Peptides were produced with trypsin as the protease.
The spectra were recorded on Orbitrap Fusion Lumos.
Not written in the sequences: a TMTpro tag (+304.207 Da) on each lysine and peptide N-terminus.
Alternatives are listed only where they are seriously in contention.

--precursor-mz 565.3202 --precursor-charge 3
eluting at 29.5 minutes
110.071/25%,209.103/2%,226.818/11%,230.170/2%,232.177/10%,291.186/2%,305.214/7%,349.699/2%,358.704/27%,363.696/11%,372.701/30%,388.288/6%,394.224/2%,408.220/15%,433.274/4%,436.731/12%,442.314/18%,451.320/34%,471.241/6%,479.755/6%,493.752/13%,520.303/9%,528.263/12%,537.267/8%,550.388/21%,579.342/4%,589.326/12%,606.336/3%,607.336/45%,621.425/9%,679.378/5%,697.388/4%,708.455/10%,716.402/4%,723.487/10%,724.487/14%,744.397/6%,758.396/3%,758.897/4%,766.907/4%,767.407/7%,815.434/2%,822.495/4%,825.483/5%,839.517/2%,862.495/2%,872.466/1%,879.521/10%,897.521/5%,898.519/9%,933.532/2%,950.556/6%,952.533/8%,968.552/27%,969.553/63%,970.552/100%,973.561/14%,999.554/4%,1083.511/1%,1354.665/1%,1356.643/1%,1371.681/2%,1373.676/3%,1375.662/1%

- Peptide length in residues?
  It contains 12 residues.

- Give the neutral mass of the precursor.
  1692.939 Da, i.e. (m/z − 1.00728) × 3.

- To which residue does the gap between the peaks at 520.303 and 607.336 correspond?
  Gap of 87.033 observed, consistent with residue mass 87.032 for serine (S).

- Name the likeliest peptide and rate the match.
  - GASSHAGNSAVK	very high

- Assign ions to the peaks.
  y1 at 451.320, y2 at 550.388, y3 at 621.425, y4 at 708.455, y5 at 822.495, y6 at 879.521, y7 at 950.556, b2 at 433.274, b3 at 520.303, b4 at 607.336, b5 at 744.397, b5^2 at 372.701, b6 at 815.434, b6^2 at 408.220, b7^2 at 436.731, b8^2 at 493.752, b9^2 at 537.267, y6-17 at 862.495, y7-17 at 933.532, b4-18 at 589.326, b5-18^2 at 363.696, b9-18^2 at 528.263, a4 at 579.342, a5 at 716.402, int. HA at 209.103, immonium H at 110.071, cleaved tag at 305.214

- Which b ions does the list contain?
  b2, b3, b4, b5, b6, b7, b8 and b9.